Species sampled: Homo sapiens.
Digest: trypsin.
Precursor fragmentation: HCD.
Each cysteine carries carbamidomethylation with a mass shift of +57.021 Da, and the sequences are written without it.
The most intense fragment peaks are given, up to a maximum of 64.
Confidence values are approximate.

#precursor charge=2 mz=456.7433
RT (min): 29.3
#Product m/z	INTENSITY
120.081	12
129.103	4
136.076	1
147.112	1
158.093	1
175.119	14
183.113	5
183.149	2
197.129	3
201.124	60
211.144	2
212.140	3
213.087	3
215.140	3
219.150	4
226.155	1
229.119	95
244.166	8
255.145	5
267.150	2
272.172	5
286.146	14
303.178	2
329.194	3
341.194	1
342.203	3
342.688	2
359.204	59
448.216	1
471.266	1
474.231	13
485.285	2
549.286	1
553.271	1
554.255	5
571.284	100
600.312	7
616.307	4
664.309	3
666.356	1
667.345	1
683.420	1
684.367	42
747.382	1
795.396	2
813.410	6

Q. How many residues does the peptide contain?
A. It contains 8 residues.

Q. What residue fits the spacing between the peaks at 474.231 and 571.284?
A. The gap equals 97.053 and corresponds to proline (P), which has a residue mass of 97.053.

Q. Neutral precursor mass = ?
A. The calculation (m/z − 1.00728) × 2 returns 911.472 Da.

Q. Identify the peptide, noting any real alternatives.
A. VELPDSPR
Match probability: 0.99

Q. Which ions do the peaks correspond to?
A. y1-NH3 at 158.09, y1 at 175.12, internal LP-CO at 183.15, a2 at 201.12, internal LP at 211.14, internal PD at 213.09, b2 at 229.12, y2-NH3 at 255.15, y2 at 272.17, y5^2 at 286.15, y3-H2O at 341.19, b3 at 342.20, y6^2 at 342.69, y3 at 359.20, y4 at 474.23, y5-H2O at 553.27, y5-NH3 at 554.26, y5 at 571.28, y6-H2O at 666.36, y6-NH3 at 667.35, y6 at 684.37, y7-H2O at 795.40, y7 at 813.41

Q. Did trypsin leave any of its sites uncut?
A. None.